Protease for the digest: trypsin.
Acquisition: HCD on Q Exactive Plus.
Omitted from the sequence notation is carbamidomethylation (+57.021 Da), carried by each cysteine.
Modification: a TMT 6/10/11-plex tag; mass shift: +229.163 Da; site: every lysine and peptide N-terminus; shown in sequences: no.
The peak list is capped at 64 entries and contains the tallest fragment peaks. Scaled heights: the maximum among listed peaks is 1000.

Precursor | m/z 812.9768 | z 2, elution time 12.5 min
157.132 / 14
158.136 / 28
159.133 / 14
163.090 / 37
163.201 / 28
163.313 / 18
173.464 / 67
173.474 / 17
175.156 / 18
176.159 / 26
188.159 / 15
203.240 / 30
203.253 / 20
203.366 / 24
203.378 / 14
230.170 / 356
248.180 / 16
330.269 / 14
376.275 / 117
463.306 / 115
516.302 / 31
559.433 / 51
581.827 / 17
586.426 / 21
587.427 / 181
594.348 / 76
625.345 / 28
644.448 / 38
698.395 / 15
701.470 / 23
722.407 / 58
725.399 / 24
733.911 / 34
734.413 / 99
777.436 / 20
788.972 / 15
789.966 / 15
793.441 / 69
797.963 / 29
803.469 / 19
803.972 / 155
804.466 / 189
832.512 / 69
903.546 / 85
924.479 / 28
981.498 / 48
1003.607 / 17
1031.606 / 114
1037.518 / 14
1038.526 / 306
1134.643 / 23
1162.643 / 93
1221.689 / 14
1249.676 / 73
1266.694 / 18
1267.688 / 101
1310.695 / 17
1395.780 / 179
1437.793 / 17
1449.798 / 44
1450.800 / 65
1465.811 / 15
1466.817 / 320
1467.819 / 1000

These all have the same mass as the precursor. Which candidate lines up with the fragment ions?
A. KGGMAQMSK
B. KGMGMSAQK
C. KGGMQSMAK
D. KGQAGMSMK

Option A. The b and y ions that match come to 19 for A, 9 for B, 11 for C and 11 for D.

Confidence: secure
Fragment matches: y1 +K (376.275), y2 +S (463.306), y3 +M (594.348), y4 +Q (722.407), y5 +A (793.441), y6 +M (924.479), y7 +G (981.498), y8 +G (1038.526), b1 +K (587.427), b2 +G (644.448), b3 +G (701.470), b4 +M (832.512), b5 +A (903.546), b6 +Q (1031.606), b6^2 (516.302), b7 +M (1162.643), b7^2 (581.827), b8 +S (1249.676), b8^2 (625.345), a1 (559.433), a6 (1003.607), a7 (1134.643), a8 (1221.689), parent-18^2 (803.972), parent-17^2 (804.466), whole tag (230.170)